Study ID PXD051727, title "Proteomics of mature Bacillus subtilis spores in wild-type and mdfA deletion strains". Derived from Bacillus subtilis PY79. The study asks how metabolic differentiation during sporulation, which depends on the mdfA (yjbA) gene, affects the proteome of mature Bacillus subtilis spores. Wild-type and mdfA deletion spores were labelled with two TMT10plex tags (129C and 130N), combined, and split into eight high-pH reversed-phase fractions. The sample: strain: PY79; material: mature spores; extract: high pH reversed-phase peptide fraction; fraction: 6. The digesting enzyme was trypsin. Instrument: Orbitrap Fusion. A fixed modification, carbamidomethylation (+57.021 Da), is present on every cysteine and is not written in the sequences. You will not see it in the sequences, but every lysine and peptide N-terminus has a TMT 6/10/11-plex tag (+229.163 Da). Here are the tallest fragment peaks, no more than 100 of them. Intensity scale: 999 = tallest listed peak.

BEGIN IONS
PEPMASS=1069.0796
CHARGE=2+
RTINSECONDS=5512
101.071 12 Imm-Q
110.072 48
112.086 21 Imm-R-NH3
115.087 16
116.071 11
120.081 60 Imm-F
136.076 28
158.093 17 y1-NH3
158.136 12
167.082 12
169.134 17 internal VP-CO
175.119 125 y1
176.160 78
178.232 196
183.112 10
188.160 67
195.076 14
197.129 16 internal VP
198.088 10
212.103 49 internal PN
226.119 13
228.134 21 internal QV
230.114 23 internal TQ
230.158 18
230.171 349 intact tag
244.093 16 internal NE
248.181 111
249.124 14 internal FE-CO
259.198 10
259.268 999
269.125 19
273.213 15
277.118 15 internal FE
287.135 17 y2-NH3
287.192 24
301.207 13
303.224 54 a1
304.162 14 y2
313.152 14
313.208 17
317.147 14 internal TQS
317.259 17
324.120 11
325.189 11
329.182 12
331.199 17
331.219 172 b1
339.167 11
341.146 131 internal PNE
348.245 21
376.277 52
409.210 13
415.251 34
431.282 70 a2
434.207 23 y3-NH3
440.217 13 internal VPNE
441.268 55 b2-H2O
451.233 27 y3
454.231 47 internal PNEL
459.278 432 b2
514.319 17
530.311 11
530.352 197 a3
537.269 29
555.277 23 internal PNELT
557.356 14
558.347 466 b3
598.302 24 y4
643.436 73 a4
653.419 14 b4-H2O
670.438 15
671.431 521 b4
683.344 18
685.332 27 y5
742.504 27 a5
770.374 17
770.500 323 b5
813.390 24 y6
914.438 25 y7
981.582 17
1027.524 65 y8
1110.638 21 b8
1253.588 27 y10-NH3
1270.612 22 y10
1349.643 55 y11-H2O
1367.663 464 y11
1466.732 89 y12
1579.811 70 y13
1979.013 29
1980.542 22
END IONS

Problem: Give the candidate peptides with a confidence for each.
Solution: TQVLVPNELTQSFFER (near certain, 99%)

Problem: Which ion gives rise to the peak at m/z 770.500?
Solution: m/z 770.500 corresponds to b5, i.e. the first 5 residues (TQVLV), charge 1+.

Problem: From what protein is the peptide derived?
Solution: Protein RibT (ribT, P17622), residues 96 to 111.